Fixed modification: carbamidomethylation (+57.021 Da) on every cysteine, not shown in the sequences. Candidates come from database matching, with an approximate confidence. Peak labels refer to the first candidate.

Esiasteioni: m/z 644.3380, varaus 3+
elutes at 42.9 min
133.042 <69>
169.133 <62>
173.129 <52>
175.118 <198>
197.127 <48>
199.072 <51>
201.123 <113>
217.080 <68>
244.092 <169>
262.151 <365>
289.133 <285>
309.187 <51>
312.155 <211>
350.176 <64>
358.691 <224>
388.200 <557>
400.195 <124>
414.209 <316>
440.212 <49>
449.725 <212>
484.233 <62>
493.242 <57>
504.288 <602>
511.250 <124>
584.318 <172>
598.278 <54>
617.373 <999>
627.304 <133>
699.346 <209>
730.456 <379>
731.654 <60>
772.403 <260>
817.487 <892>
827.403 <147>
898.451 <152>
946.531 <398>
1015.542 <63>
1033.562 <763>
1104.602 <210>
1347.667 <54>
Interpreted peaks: a(1) (133.04); internal VP-CO (169.13); internal SL-CO (173.13); y(1) (175.12); internal VP (197.13); internal SE-H2O (199.07); internal SL (201.12); internal SE (217.08); internal DQ (244.09); y(2) (262.15); b(2) (289.13); y(4)++ (309.19); internal PVD (312.16); b(6)++ (350.18); b(3) (388.20); b(7)++ (414.21); internal PVDQ (440.21); b(8)++ (449.73); b(9)-H2O++ (484.23); b(9)++ (493.24); y(3) (504.29); internal PVDQA (511.25); b(5) (584.32); internal PVDQAS (598.28); y(4) (617.37); b(6) (699.35); y(5) (730.46); y(13)++ (772.40); y(6) (817.49); b(7) (827.40); b(8) (898.45); y(7) (946.53); y(8)-H2O (1015.54); y(8) (1033.56); y(9) (1104.60); y(11) (1347.67)
Putative peptide: CKVPVDQASESLLK[+114.0429]SR
Probability correct: 0.99
PTMs: a diglycine remnant of ubiquitin on K14 | Precursor mass error: -1.1 ppm | Explained intensity: 94% | Backbone bonds with an ion: 13 of 15 | Source protein: Guanine nucleotide-binding protein-like 3-like protein (Gnl3l, Q6PGG6) | Location: 207-222

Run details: The analysed material came from Mus musculus. Proteins were digested with trypsin. Acquisition details: instrument Q Exactive, fragmentation HCD.